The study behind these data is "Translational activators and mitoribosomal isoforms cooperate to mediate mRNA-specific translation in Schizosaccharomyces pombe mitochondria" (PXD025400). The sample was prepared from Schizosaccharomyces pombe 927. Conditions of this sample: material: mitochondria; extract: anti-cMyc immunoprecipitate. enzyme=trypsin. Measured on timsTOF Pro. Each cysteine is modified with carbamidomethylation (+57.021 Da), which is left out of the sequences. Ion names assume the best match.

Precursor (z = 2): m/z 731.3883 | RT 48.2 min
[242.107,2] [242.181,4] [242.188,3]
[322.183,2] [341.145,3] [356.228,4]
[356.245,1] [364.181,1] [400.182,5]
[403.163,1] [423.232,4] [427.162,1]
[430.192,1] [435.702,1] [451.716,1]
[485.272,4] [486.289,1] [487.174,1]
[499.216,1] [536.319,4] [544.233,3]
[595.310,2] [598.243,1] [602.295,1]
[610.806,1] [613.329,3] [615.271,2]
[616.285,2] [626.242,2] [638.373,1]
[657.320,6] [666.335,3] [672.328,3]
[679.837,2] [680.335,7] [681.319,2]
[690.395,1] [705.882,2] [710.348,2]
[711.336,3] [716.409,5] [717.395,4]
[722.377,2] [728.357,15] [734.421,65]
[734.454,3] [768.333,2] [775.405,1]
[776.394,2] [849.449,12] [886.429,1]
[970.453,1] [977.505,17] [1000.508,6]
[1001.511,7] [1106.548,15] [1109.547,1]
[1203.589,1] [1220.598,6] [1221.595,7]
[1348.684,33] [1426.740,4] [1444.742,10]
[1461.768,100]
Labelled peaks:
ion	m/z
y2+ +FR	322.183
y3+ +T	423.232
y4+ +L	536.319
y6+ +PT	734.421
y7+ +D	849.449
y8+ +Q	977.505
y9+ +E	1106.548
y10+ +N	1220.598
y10++	610.806
y11+ +K	1348.684
b2+ +IK	242.188
b3+ +N	356.228
b4+ +E	485.272
b5+ +Q	613.329
b6+ +D	728.357
y6-H2O+	716.409
y6-NH3+	717.395
y11-NH3++	666.335
b6-H2O+	710.348
b6-NH3+	711.336
p-H2O++	722.377
p+	1461.768
int. QDP	341.145
y10+ isotope	1221.595
Plausible peptides:
- IKNEQDPTLTFR (almost certain, 99%)
Monoisotopic mass: 1460.7623 Da
Precursor mass error: -0.2 ppm
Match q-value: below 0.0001
Organism: Schizosaccharomyces pombe
Residues whose order the peaks leave open: P7-T8, F11-R12